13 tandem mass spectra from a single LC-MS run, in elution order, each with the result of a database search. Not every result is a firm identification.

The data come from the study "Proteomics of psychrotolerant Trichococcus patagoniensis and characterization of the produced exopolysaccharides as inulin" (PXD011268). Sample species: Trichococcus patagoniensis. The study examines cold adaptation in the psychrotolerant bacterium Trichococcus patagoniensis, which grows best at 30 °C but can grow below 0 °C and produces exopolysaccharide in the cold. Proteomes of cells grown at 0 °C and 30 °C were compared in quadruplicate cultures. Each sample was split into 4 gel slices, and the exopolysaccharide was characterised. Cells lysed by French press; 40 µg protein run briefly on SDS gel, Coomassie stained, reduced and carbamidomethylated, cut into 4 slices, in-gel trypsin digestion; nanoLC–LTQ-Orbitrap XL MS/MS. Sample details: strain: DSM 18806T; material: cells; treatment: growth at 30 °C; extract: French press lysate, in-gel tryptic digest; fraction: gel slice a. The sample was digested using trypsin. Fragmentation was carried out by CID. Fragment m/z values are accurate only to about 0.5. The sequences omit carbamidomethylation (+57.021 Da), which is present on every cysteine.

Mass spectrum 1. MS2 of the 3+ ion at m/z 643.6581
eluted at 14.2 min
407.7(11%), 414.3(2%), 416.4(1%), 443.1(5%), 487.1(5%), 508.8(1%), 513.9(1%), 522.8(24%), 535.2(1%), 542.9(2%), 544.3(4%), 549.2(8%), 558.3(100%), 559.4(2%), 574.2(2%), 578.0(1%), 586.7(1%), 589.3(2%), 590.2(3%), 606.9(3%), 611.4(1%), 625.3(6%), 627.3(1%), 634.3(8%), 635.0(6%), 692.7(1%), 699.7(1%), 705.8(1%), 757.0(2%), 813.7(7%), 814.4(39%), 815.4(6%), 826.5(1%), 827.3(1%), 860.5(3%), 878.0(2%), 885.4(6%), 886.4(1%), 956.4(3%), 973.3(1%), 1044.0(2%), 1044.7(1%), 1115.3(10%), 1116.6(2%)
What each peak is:
m/z 558.3: b(13)(2+)
m/z 814.4: y(7)
m/z 522.8: b(12)(2+)
m/z 407.7: y(7)(2+)
m/z 549.2: b(13)-H2O(2+)
m/z 815.4: y(7) iso1
m/z 885.4: y(8)
m/z 443.1: y(8)(2+)
m/z 590.2: b(7)
m/z 956.4: y(9)
m/z 606.9: b(14)(2+)
m/z 542.9: y(10)(2+)
m/z 414.3: b(10)-H2O(2+)
m/z 886.4: y(8) iso1
Call: AHAPAAAPSAQAAPN[Deamidated]GEIQR
Probability: 0.95
Other candidates: none

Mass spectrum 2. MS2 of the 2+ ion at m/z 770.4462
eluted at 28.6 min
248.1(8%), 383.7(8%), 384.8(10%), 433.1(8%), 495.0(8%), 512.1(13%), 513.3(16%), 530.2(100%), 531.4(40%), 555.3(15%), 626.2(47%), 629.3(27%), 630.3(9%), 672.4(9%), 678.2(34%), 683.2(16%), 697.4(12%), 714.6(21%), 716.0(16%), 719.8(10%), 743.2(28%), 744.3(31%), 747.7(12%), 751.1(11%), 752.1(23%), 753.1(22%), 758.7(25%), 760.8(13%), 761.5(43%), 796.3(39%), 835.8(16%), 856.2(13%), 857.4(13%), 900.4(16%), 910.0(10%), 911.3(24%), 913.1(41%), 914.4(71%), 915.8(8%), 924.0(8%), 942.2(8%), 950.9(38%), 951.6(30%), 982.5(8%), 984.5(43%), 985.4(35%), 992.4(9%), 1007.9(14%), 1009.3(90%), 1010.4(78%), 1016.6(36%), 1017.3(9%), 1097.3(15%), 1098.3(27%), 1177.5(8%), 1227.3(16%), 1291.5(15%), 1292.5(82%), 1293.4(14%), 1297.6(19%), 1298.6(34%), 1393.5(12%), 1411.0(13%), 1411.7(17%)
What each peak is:
m/z 530.2: y(5)
m/z 1292.5: b(13)
m/z 914.4: y(9)
m/z 626.2: b(6)
m/z 761.5: p-H2O(2+)
m/z 796.3: b(8)
m/z 985.4: y(10)
m/z 1298.6: y(13)
m/z 744.3: y(7)
m/z 629.3: y(6)
m/z 1098.3: y(11)
m/z 911.3: b(9)
m/z 1411.7: y(14)
m/z 683.2: b(7)
m/z 555.3: b(5)
m/z 1293.4: b(13) iso1
m/z 512.1: y(5)-H2O
m/z 697.4: b(14)(2+) or y(14)-H2O(2+)
m/z 630.3: y(6) iso1
m/z 992.4: b(10)-H2O
m/z 248.1: y(2)
m/z 433.1: y(4)
m/z 982.5: a(10)
Call: KIAELAGLN[Deamidated]VPANTK
Probability: 0.85
Other candidates: KIAELAGLNVPAN[Deamidated]TK 0.10

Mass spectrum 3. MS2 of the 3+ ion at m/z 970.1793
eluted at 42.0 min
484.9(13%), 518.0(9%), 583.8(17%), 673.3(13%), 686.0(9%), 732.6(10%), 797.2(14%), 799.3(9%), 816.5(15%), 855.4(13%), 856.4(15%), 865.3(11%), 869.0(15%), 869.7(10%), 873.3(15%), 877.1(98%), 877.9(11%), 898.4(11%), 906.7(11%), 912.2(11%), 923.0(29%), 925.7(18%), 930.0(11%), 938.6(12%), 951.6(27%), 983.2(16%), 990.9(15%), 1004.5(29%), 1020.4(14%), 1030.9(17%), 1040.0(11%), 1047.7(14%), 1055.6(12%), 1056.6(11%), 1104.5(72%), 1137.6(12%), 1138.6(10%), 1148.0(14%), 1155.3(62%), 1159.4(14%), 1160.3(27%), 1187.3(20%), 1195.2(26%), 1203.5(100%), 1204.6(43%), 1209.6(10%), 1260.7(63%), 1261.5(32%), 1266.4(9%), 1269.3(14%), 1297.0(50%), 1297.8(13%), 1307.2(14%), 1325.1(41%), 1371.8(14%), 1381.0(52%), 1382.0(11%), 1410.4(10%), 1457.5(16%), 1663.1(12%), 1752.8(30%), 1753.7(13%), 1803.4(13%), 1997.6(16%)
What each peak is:
m/z 1203.5: y(22)(2+) or b(22)(2+)
m/z 877.1: y(15)(2+)
m/z 1104.5: y(20)(2+)
m/z 1260.7: y(23)(2+)
m/z 1155.3: b(11) or y(21)(2+)
m/z 1381.0: b(25)(2+)
m/z 1325.1: y(24)(2+) or b(24)(2+)
m/z 1752.8: y(15)
m/z 983.2: b(9)
m/z 1457.5: y(12)
m/z 797.2: b(7)
m/z 1020.4: y(18)(2+)
m/z 1753.7: y(15) iso1
m/z 1209.6: y(10)-H2O
Call: MKQNPTPADGDPVVTEQDIQKIIEIK picked at isotope +1
Probability: 0.75
Other candidates: MKQN[Deamidated]PTPADGDPVVTEQDIQKIIEIK 0.15; something unlisted 0.10

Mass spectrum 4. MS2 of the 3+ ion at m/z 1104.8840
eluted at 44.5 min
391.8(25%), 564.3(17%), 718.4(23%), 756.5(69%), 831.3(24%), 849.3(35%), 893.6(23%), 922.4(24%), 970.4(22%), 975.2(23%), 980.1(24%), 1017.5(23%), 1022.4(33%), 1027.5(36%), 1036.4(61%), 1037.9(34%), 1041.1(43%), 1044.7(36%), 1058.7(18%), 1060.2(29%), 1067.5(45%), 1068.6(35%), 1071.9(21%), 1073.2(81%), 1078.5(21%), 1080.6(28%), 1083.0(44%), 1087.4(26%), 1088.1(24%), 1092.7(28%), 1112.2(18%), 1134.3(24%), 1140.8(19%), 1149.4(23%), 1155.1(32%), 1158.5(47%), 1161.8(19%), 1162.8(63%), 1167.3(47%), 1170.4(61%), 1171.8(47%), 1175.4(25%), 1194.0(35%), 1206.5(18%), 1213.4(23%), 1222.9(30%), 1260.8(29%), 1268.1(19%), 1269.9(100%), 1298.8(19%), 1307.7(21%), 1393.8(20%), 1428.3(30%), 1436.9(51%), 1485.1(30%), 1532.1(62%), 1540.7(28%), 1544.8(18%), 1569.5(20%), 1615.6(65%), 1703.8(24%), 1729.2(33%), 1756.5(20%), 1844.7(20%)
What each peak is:
m/z 1073.2: y(20)(2+)
m/z 756.5: y(7)
m/z 1615.6: b(16)
m/z 1532.1: b(30)-H2O(2+)
m/z 1170.4: y(11)
m/z 1036.4: b(20)(2+) or b(11)-H2O
m/z 1436.9: y(28)(2+)
m/z 1167.3: b(12)
m/z 1158.5: y(22)(2+)
m/z 1171.8: b(23)(2+)
m/z 1027.5: b(20)-H2O(2+)
m/z 1044.7: y(19)(2+)
m/z 1194.0: y(23)(2+)
m/z 849.3: y(16)(2+)
m/z 1222.9: b(24)(2+)
m/z 980.1: b(19)(2+)
m/z 1149.4: b(12)-H2O or y(22)-H2O(2+)
m/z 970.4: y(9)
m/z 1071.9: b(21)(2+)
m/z 1307.7: b(26)(2+)
m/z 1393.8: y(27)(2+)
m/z 1569.5: b(31)(2+)
m/z 1298.8: b(26)-H2O(2+)
m/z 1206.5: b(13)-H2O
Call: VLINSPSSQAGIGDLYNNN[Deamidated]IASLTLGCGSYGR
Probability: 0.50
Other candidates: VLINSPSSQAGIGDLYNN[Deamidated]NIASLTLGCGSYGR 0.20; VLINSPSSQAGIGDLYN[Deamidated]NNIASLTLGCGSYGR 0.20; something unlisted 0.10

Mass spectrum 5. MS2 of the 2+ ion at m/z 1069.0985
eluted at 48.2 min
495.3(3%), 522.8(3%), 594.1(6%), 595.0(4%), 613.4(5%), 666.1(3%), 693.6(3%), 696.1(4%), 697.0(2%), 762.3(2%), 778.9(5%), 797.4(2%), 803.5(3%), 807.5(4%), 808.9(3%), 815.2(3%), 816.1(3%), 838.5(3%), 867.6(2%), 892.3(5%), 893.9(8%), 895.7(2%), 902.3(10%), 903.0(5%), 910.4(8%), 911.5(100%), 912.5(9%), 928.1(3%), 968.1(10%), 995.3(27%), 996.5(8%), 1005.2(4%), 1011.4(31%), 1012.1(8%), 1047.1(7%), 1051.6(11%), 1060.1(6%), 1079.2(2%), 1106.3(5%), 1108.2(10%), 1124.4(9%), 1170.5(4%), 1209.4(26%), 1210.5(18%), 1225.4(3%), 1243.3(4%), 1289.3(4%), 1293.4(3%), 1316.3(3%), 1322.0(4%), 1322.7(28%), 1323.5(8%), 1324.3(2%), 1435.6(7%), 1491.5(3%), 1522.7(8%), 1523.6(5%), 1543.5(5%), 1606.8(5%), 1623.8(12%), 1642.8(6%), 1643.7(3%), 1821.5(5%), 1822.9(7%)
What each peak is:
m/z 911.5: y(17)(2+)
m/z 1011.4: y(19)(2+) or b(10)-H2O
m/z 1322.7: y(12)
m/z 995.3: y(9)
m/z 1209.4: y(11)
m/z 1210.5: y(11) iso1
m/z 1623.8: y(15)
m/z 1108.2: y(10)
m/z 902.3: y(17)-H2O(2+)
m/z 968.1: y(18)(2+)
m/z 1124.4: b(11)-H2O
m/z 1323.5: y(12) iso1
m/z 996.5: y(9) iso1
m/z 1522.7: y(14)
m/z 910.4: b(9)-H2O
m/z 1435.6: y(13)
m/z 1642.8: b(16)
m/z 594.1: y(5)
m/z 1523.6: y(14) iso1
m/z 1543.5: b(15)
m/z 1606.8: y(15)-NH3
m/z 1243.3: b(12)
m/z 815.2: b(8)
m/z 928.1: b(9)
m/z 1643.7: b(16) iso1
m/z 1225.4: b(12)-H2O
m/z 797.4: b(8)-H2O
Call: N[Deamidated]SIPTTSILTITSNVVYGKK
Probability: 0.98
Other candidates: none

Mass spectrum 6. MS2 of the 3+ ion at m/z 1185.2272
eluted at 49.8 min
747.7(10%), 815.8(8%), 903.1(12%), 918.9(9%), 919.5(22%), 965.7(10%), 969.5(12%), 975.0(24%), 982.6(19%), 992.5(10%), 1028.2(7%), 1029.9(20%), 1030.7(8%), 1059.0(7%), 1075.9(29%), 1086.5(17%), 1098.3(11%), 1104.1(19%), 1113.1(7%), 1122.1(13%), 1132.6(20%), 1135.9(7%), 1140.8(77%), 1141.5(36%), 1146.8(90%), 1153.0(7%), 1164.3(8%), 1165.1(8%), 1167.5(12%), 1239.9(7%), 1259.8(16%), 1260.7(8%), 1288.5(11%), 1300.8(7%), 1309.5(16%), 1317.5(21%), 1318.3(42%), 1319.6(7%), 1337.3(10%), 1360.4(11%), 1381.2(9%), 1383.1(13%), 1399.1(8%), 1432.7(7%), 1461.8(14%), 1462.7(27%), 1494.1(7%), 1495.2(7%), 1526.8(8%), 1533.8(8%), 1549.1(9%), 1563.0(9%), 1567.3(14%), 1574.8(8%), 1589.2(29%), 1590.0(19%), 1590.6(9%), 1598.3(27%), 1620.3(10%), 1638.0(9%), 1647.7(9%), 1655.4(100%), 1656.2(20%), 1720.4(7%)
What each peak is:
m/z 1655.4: y(29)(2+) or b(29)(2+)
m/z 1146.8: y(30)(3+)
m/z 1140.8: y(30)-H2O(3+)
m/z 1075.9: y(19)(2+)
m/z 1462.7: y(25)(2+)
m/z 1598.3: b(28)(2+)
m/z 919.5: y(8)
m/z 1132.6: b(10)
m/z 982.6: y(17)(2+)
m/z 1104.1: b(29)(3+) or y(29)(3+)
m/z 1086.5: b(19)(2+)
m/z 1461.8: b(25)(2+)
m/z 1122.1: b(20)(2+)
m/z 1288.5: b(11)
m/z 965.7: b(17)(2+)
m/z 1563.0: b(27)(2+)
m/z 1113.1: b(20)-H2O(2+)
Call: DQGITDEMLERDADRLAELAFEDQCTTANPK picked at isotope +1
Probability: 0.80
Other candidates: DQGITDEMLERDADRLAELAFEDQCTTAN[Deamidated]PK 0.05

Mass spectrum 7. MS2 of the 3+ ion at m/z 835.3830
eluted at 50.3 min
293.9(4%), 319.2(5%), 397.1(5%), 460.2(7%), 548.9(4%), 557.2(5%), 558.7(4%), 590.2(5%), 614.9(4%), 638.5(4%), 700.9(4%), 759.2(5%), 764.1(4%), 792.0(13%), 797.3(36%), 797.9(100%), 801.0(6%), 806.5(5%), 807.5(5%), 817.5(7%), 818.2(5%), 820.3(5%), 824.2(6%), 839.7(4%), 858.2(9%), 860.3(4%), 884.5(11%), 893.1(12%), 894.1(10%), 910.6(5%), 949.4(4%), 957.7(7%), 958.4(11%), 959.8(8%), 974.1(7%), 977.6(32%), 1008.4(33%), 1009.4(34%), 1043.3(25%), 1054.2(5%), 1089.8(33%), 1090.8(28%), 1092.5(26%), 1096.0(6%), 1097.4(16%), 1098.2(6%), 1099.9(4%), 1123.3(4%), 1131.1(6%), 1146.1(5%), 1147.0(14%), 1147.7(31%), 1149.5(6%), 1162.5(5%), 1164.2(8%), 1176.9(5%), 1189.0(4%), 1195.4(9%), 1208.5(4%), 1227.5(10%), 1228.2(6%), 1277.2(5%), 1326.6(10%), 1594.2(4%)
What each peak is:
m/z 797.3: b(14)(2+)
m/z 1089.8: y(18)(2+)
m/z 1008.4: y(17)(2+)
m/z 1097.4: b(19)(2+)
m/z 1147.0: y(19)(2+)
m/z 958.4: y(16)(2+)
m/z 884.5: y(15)-H2O(2+)
m/z 1326.6: y(10)
m/z 1227.5: y(9)
m/z 858.2: y(14)(2+)
m/z 1195.4: y(20)(2+)
m/z 974.1: b(17)(2+)
m/z 910.6: y(7)
m/z 1054.2: b(18)(2+)
m/z 397.1: y(3)
m/z 557.2: y(4)
m/z 548.9: y(8)(2+)
Call: LPNYTEAGLFAVMWSEHCSYK picked at isotope +1
Probability: 0.40
Other candidates: LPN[Deamidated]YTEAGLFAVMWSEHCSYK 0.40; something unlisted 0.20

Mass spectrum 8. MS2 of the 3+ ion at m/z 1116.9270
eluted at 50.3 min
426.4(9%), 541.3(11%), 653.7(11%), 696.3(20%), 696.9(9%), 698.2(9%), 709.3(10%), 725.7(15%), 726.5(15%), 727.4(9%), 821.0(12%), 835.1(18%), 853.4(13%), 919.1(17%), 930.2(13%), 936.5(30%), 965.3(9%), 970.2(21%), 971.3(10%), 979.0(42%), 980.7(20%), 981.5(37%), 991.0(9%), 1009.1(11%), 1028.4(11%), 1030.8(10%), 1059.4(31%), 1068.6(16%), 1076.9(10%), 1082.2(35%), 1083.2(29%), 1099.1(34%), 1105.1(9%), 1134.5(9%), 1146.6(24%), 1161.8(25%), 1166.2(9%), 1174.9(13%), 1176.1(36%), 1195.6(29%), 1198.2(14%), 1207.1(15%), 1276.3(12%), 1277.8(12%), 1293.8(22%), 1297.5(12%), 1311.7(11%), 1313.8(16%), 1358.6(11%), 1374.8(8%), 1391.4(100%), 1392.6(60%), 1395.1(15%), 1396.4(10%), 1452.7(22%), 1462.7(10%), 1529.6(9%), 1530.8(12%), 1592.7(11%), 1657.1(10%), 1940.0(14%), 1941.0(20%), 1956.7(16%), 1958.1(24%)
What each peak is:
m/z 1391.4: y(13)
m/z 1392.6: y(13) iso1
m/z 979.0: b(17)(2+)
m/z 981.5: y(9)
m/z 1176.1: b(21)-H2O(2+) or b(21)-NH3(2+)
m/z 1082.2: y(10)
m/z 936.5: b(8)
m/z 1195.6: y(11)
m/z 1083.2: y(10) iso1
m/z 1146.6: b(10)
m/z 1958.1: b(17)
m/z 1293.8: b(11)
m/z 696.3: y(13)(2+)
m/z 726.5: b(6)
m/z 1207.1: y(22)(2+)
m/z 1940.0: b(17)-H2O
m/z 1198.2: y(22)-H2O(2+)
m/z 1297.5: b(23)(2+)
m/z 1530.8: b(27)(2+)
m/z 1028.4: y(19)(2+) or b(18)(2+)
m/z 541.3: y(5)
m/z 709.3: b(6)-NH3
m/z 1462.7: b(26)(2+)
m/z 1134.5: b(20)(2+)
m/z 727.4: b(6) iso1
m/z 426.4: y(4)
m/z 1374.8: y(13)-NH3
Call: QRVWGVPLPIFYAEN[Deamidated]GEPVITPETIDHAAK
Probability: 0.55
Other candidates: QRVWGVPLPIFYAENGEPVITPETIDHAAK picked at isotope +1 0.20; something unlisted 0.25

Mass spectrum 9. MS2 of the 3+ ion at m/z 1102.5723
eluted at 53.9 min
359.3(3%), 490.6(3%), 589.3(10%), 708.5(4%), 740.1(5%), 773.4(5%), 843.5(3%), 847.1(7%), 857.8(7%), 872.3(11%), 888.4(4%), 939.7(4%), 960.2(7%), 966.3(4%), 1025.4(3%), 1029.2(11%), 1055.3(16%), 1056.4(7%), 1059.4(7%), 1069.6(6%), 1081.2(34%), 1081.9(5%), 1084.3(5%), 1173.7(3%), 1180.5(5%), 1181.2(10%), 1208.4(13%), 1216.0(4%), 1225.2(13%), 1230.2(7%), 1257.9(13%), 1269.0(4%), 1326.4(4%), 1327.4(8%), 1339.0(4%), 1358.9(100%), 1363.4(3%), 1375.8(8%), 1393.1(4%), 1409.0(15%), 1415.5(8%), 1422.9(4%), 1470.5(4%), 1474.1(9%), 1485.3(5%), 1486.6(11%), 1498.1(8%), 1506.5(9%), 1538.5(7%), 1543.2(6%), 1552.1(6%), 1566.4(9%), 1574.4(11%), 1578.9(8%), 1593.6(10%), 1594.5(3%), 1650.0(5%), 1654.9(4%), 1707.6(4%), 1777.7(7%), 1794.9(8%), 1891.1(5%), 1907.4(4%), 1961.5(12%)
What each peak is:
m/z 1358.9: y(26)(2+)
m/z 1257.9: y(24)-H2O(2+) or y(24)-NH3(2+)
m/z 1486.6: b(28)(2+)
m/z 589.3: b(5)
m/z 1593.6: b(14)
m/z 1474.1: y(28)(2+)
m/z 1538.5: y(29)(2+)
m/z 1059.4: y(10)
m/z 1777.7: b(16)
m/z 773.4: b(7)
m/z 888.4: b(8)
m/z 1594.5: b(14) iso1
m/z 359.3: b(3)
m/z 1173.7: y(11)
Call: TKEMVPSDISNDEM[Oxidation]IALALGNSVIKEGIEGK picked at isotope +1
Probability: 0.50
Other candidates: TKEMVPSDISNDEM[Oxidation]IALALGN[Deamidated]SVIKEGIEGK 0.30; something unlisted 0.20

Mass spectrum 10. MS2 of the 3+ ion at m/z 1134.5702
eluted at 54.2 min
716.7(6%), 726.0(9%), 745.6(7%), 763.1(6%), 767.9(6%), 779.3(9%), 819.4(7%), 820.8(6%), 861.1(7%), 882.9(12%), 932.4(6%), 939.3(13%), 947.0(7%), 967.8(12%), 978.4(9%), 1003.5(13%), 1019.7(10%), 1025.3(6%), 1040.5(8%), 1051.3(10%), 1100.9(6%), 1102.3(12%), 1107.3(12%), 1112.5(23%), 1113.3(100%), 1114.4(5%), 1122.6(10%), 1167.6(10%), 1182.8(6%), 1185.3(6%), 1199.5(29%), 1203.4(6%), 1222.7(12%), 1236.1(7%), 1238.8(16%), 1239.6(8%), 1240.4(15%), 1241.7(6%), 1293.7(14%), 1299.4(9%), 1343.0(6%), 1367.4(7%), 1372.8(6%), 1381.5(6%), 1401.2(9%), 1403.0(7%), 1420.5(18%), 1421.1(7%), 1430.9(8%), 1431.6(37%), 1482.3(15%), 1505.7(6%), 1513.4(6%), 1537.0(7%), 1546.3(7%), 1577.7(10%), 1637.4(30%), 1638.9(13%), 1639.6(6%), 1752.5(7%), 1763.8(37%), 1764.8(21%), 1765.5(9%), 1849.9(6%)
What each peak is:
m/z 1763.8: y(16)
m/z 1431.6: y(28)(2+)
m/z 1637.4: b(18)
m/z 1199.5: b(25)(2+)
m/z 1764.8: y(16) iso1
m/z 1420.5: b(29)(2+)
m/z 1003.5: y(9) or y(19)(2+)
m/z 939.3: b(10)-H2O or y(17)(2+)
m/z 1222.7: y(24)(2+)
m/z 967.8: y(18)(2+)
m/z 1102.3: y(10)
m/z 1577.7: b(32)(2+)
m/z 1051.3: y(20)(2+)
m/z 1299.4: b(14)
m/z 1367.4: y(12)
m/z 1537.0: y(30)(2+)
m/z 819.4: b(18)(2+)
m/z 1185.3: b(13)
m/z 932.4: y(8)
Call: GGGRPDM[Oxidation]AQAGGNNPAGIPDALKHVAAWIAENTK picked at isotope +1
Probability: 0.95
Other candidates: none

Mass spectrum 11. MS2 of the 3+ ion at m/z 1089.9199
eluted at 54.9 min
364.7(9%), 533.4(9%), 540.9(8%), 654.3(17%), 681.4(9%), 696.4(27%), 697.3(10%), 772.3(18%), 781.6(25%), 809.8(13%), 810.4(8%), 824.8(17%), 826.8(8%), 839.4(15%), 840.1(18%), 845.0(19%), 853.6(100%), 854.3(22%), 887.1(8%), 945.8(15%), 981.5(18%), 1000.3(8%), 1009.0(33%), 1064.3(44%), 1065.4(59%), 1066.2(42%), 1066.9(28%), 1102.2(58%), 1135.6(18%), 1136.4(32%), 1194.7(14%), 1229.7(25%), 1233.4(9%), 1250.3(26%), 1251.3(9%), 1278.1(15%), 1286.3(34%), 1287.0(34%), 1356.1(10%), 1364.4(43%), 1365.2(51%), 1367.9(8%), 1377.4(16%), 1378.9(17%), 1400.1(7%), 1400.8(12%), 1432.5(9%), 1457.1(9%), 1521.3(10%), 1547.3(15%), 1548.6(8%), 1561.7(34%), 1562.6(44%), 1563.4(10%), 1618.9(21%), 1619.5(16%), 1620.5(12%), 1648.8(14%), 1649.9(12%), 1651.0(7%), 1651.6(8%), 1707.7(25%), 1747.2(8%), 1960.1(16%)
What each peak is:
m/z 853.6: b(16)(2+)
m/z 1102.2: b(21)(2+)
m/z 1064.3: y(9)
m/z 1364.4: y(25)(2+)
m/z 1286.3: b(25)(2+)
m/z 1561.7: y(14)
m/z 1009.0: b(19)(2+)
m/z 1066.9: b(20)(2+)
m/z 696.4: y(5)
m/z 781.6: y(14)(2+)
m/z 1229.7: b(24)(2+)
m/z 1618.9: b(15)
m/z 981.5: y(18)(2+)
m/z 1135.6: y(10)
m/z 824.8: y(15)(2+)
m/z 654.3: b(12)(2+)
m/z 945.8: y(17)(2+)
m/z 1648.8: y(15)
m/z 809.8: b(15)(2+)
m/z 1649.9: y(15) iso1
m/z 697.3: y(5) iso1
m/z 1432.5: b(27)(2+)
m/z 533.4: y(4)
m/z 1233.4: y(11)-NH3
m/z 1000.3: b(19)-H2O(2+)
m/z 1367.9: b(26)(2+)
m/z 1400.1: y(26)(2+)
Call: NIQLAPEVEKALAQLSPTLDAPSAIYEQTR picked at isotope +1
Probability: 0.60
Other candidates: NIQ[Deamidated]LAPEVEKALAQLSPTLDAPSAIYEQTR 0.10; N[Deamidated]IQLAPEVEKALAQLSPTLDAPSAIYEQTR 0.10; something unlisted 0.20

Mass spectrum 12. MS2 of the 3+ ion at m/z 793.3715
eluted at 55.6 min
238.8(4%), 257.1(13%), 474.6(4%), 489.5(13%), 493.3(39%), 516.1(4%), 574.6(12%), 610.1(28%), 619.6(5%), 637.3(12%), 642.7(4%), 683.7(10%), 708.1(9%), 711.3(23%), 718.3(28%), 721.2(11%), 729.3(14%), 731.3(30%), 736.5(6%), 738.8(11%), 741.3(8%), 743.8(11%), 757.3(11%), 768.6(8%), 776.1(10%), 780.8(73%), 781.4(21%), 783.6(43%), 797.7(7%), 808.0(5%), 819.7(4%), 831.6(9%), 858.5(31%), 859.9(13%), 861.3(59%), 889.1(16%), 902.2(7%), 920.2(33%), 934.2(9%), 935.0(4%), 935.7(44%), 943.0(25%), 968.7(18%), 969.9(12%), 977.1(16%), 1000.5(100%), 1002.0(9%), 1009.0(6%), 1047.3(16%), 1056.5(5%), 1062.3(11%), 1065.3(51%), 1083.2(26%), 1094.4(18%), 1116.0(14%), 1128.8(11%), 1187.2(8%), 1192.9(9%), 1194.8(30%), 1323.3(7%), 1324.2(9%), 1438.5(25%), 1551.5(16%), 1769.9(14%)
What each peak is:
m/z 1000.5: y(16)(2+)
m/z 861.3: y(14)(2+)
m/z 1065.3: y(17)(2+)
m/z 493.3: b(4)
m/z 731.3: y(12)(2+)
m/z 718.3: y(6)
m/z 943.0: y(15)(2+)
m/z 968.7: y(8)
m/z 969.9: y(8) iso1
m/z 831.6: y(7)
m/z 1009.0: b(16)(2+)
Call: M[Oxidation]TEDYFNYIESHLLLMGER picked at isotope +1
Probability: 0.99
Other candidates: none

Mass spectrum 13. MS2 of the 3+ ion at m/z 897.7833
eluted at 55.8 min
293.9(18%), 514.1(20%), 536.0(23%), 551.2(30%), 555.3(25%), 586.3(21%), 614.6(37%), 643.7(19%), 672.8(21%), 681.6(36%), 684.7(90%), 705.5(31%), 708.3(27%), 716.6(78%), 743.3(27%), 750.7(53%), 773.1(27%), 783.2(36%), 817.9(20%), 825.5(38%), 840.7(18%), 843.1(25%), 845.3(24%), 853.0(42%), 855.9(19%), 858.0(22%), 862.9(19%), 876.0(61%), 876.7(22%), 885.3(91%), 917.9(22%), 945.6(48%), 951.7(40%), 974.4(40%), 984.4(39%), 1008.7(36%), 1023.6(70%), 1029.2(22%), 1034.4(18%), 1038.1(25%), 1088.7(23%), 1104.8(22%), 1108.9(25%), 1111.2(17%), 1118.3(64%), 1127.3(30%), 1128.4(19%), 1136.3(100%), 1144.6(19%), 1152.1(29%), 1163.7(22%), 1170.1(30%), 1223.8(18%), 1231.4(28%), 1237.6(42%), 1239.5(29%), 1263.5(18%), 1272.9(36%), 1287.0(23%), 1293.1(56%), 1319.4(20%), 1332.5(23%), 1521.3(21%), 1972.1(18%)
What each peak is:
m/z 974.4: b(18)(2+)
m/z 1272.9: b(23)(2+)
m/z 1152.1: y(21)-H2O(2+)
m/z 743.3: y(6)
m/z 708.3: b(13)(2+)
m/z 1088.7: y(9) or b(20)(2+)
m/z 917.9: b(17)(2+)
m/z 586.3: b(10)(2+)
m/z 672.8: b(12)(2+)
m/z 514.1: y(4)
Call: KQIGEELLLFDGAMGTMLQTYGM[Oxidation]K picked at isotope +1
Probability: 0.99
Other candidates: none